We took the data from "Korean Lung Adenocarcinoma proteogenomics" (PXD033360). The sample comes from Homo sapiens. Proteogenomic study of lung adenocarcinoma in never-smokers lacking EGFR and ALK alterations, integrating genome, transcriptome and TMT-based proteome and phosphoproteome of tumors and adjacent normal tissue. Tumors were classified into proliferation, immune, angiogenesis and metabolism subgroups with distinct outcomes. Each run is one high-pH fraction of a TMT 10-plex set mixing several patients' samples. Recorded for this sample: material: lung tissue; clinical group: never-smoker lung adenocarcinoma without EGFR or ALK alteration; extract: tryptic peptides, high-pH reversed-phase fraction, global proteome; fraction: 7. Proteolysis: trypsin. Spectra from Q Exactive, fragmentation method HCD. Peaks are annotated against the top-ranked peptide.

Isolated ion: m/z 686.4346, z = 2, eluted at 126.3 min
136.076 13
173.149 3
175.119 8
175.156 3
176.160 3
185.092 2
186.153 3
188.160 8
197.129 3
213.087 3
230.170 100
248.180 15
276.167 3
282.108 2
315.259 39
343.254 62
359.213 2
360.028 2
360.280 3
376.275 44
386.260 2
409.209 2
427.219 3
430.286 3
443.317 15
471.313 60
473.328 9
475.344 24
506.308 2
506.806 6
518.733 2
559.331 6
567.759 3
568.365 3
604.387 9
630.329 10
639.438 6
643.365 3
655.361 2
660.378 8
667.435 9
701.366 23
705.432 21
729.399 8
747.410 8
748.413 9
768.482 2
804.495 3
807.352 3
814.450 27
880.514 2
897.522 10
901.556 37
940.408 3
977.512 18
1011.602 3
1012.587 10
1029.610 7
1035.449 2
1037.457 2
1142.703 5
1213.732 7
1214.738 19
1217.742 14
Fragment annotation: y1 +K(tmt) = 376.275 | y2 +V = 475.344 | y3 +E = 604.387 | y4 +T = 705.432 | y5 +V = 804.495 | y6 +P = 901.556 | y7 +Q = 1029.610 | b1 +(tmt)-L = 343.254 | b2 +Q = 471.313 | b3 +P = 568.365 | b4 +V = 667.435 | b5 +T = 768.482 | b6 +E = 897.522 | y7-H2O = 1011.602 | y7-NH3 = 1012.587 | y7-H2O 2+ = 506.308 | a1 = 315.259 | a2 = 443.317 | a4 = 639.438 | PV internal = 197.129 | PVTE internal = 427.219 | intact tag = 230.170
Candidate sequences:
1. (tmt)-LQPVTEVK(tmt) | 0.99
Precursor error: +0.5 ppm | Intensity explained: 63% | Backbone bonds with an ion: 7 of 7 | Order not shown by the fragments: none